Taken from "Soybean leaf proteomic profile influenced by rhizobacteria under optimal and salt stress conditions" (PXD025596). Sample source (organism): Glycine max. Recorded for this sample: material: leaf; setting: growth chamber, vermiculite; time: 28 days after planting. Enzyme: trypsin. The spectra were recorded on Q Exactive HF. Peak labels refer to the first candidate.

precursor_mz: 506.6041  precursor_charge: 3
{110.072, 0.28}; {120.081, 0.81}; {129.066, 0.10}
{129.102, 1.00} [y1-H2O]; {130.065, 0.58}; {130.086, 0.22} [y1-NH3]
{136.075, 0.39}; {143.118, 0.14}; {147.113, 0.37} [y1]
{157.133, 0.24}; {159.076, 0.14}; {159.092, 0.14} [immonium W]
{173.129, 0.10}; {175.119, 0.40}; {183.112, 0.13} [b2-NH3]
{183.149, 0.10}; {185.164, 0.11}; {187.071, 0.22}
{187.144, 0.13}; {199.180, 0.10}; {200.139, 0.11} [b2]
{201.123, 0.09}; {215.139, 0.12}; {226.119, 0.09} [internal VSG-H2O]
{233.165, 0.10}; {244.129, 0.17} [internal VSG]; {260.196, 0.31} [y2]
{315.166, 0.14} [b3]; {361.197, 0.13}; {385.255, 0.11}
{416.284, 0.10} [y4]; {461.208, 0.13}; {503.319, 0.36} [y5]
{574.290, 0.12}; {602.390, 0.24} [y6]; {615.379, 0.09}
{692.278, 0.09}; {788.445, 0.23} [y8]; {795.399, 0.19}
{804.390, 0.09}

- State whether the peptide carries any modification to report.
  No modification to report.

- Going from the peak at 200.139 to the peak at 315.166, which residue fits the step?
  The gap equals 115.027 and corresponds to aspartate (D), which has a residue mass of 115.027.

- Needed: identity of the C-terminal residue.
  K, that is, lysine.

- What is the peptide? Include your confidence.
  AKDWTQGEVSGVLK [99%]

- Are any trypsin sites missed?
  Missed after K2; count 1.

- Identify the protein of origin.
  NADH-cytochrome b5 reductase (LOC100781191, I1K1F4), residues 298 to 311 (other genes whose proteins hold it: 1).

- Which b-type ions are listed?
  b2 and b3.

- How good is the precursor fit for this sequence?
  Against the calculated m/z of 506.6035, the error is +1.3 ppm.